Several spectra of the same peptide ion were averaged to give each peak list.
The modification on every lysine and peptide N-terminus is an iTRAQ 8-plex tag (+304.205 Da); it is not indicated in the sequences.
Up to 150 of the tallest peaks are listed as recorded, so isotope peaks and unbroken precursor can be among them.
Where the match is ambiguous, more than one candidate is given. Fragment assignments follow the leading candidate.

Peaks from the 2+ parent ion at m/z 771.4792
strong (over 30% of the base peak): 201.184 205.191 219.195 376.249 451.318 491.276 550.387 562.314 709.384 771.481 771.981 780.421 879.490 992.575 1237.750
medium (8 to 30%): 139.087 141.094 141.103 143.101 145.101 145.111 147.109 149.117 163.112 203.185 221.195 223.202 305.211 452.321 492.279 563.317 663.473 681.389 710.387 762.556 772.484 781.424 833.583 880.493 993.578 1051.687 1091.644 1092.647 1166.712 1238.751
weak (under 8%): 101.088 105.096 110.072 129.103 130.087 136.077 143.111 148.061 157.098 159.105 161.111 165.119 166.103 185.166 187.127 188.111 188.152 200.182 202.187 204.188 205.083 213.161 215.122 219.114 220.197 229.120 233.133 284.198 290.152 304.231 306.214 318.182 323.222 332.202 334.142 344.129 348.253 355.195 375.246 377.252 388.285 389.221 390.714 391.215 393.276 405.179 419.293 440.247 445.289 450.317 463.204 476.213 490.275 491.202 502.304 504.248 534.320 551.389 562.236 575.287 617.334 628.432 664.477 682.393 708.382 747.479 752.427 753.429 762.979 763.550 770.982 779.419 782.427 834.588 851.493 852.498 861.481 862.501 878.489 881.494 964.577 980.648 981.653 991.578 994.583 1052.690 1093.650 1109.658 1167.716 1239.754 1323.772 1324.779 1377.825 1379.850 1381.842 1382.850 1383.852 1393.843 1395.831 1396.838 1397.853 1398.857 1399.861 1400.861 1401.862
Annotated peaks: y1 +K at 451.318 | y2 +V at 550.387 | y3 +I at 663.473 | y5 +AV at 833.583 | y6 +F at 980.648 | y7 +A at 1051.687 | y8 +D at 1166.712 | b1 +A at 376.249 | b2 +D at 491.276 | b3 +A at 562.314 | b4 +F at 709.384 | b5 +A at 780.421 | b6 +V at 879.490 | b7 +I at 992.575 | b8 +V at 1091.644 | b6-H2O at 861.481 | a1 at 348.253 | a3 at 534.320 | a4 at 681.389 | a5 at 752.427 | a6 at 851.493 | a7 at 964.577 | precursor²⁺ at 771.481 | int(VI-CO) at 185.166 | int(VI) at 213.161 | int(AF) at 219.114 | int(AVI) at 284.198 | int(AFA) at 290.152 | int(FAV) at 318.182 | int(DAF) at 334.142 | int(AFAV) at 389.221 | int(DAFA) at 405.179 | tag ion at 305.211 | tag ion+i at 306.214 | b1+i at 377.252 | y1+i at 452.321 | b2+i at 492.279 | y2+i at 551.389 | b3+i at 563.317 | y3+i at 664.477 | a4+i at 682.393 | b4+i at 710.387 | a5+i at 753.429 | precursor²⁺+i at 771.981 | precursor²⁺+2i at 772.484 | b5+i at 781.424 | b5+2i at 782.427 | y5+i at 834.588 | a6+i at 852.498 | b6+i at 880.493 | b6+2i at 881.494 | y6+i at 981.653 | b7+i at 993.578 | b7+2i at 994.583 | y7+i at 1052.690 | b8+i at 1092.647 | b8+2i at 1093.650 | y8+i at 1167.716
Interpretation: ADAFAVIVK, 99%
Calculated mass: 1540.9438 Da | From protein: Triosephosphate isomerase (tpiA, P0A858) | Species: Escherichia coli

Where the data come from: The sample was obtained from Escherichia coli. The experiment used HCD for fragmentation.